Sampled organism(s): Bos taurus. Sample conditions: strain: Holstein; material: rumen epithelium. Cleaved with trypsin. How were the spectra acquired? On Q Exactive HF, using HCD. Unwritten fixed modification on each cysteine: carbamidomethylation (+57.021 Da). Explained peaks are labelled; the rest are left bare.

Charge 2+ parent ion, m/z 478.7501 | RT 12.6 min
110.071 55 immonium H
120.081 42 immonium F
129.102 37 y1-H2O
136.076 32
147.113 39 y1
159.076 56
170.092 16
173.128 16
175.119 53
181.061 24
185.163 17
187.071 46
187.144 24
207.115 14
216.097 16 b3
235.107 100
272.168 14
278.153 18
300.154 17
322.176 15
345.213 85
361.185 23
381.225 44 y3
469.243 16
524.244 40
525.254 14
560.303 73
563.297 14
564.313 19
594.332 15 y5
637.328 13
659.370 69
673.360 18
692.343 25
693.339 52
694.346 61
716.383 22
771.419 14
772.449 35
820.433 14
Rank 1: AGSFNVPHK - 0.99
Modifications: none
Theoretical neutral mass: 955.4876 Da
Share of listed intensity explained: 19%
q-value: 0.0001